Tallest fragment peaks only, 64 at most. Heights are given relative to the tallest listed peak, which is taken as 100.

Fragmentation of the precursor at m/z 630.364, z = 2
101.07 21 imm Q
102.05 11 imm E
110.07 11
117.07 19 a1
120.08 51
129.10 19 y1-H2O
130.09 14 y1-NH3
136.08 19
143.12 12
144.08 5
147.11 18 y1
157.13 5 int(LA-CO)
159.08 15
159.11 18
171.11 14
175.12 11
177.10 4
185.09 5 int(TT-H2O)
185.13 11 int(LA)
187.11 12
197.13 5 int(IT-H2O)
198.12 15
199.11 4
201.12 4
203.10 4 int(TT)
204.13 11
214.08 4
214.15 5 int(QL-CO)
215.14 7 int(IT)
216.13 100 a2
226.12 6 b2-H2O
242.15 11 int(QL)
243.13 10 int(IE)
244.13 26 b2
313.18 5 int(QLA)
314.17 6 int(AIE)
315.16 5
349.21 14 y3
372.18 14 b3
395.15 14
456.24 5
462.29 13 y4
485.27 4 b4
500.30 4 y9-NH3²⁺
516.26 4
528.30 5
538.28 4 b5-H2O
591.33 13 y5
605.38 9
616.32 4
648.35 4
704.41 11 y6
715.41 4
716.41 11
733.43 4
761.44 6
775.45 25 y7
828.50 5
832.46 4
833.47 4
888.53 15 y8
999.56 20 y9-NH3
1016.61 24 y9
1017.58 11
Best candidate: (cam)-SVQLAIEITTK - 70%
Neutral mass: 1258.713 Da

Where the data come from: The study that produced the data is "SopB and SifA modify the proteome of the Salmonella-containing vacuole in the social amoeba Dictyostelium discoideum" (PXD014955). Organisms in this study: Dictyostelium discoideum and Salmonella enterica subsp. enterica serovar Typhimurium str. 14028S. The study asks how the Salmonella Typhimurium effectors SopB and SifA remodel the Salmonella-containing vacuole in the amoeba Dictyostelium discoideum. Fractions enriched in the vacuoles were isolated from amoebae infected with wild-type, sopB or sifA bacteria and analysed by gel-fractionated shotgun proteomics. Protease: trypsin. Data were collected with HCD fragmentation on Q Exactive.